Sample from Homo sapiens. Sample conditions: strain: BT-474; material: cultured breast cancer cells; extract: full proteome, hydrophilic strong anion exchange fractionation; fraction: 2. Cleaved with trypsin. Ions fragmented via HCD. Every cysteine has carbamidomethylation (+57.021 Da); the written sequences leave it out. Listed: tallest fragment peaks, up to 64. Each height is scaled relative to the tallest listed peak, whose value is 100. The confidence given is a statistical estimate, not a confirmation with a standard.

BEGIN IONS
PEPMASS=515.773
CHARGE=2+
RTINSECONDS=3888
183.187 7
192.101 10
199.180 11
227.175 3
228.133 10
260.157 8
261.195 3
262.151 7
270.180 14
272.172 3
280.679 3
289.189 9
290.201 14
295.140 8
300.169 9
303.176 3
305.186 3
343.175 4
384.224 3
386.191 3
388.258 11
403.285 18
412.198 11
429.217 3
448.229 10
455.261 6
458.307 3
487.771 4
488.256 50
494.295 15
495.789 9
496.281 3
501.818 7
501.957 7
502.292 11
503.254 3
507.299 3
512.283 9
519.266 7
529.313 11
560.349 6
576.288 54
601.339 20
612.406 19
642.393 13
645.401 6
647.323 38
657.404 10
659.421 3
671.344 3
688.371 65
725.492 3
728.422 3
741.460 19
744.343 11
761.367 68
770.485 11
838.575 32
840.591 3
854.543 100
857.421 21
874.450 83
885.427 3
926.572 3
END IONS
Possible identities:
1. [Carbamyl]-ILNAGAWSR (99%)
Formula: C45H71N15O13
Theoretical neutral mass: 1029.5356 Da
Share of listed intensity explained: 36%
Organism: Homo sapiens
Precursor neutral mass: 1029.531 Da
Order taken from the database: S8-R9
Fragment assignments: 262.151 y2 | 448.229 y3 | 519.266 y4 | 576.288 y5 | 647.323 y6 | 761.367 y7 | 874.450 y8 | 270.180 b2 | 384.224 b3 | 455.261 b4 | 512.283 b5 | 744.343 y7-NH3 | 857.421 y8-NH3 | 429.217 y8-NH3^2+